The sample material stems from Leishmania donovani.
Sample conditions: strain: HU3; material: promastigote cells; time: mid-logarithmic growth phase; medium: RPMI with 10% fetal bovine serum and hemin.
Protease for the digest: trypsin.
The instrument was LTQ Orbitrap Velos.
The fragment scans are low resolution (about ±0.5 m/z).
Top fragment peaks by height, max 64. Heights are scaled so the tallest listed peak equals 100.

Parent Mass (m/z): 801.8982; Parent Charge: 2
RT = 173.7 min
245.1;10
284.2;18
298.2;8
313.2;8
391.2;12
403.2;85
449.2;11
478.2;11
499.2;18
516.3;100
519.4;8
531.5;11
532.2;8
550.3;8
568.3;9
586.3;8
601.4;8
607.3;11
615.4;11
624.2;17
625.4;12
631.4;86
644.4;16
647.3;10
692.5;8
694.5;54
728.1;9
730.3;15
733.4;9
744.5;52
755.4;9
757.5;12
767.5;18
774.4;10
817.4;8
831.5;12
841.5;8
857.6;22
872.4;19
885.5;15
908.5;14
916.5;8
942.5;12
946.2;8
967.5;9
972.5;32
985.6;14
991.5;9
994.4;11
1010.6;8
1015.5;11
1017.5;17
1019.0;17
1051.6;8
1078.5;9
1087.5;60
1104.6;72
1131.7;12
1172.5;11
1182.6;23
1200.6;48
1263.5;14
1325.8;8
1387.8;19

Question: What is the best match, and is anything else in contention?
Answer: SGAPWSC(+57.02)LLDLPMR (high, 99%)

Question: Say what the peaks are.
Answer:
mz,ion
313.2,b4
403.2,y3
499.2,b5
516.3,y4
568.3,b6-H2O
586.3,b6
631.4,y5
694.5,y11++
744.5,y6
857.6,y7
972.5,b9
1017.5,y8
1087.5,b10
1104.6,y9
1182.6,b11-H2O
1200.6,b11
1387.8,y11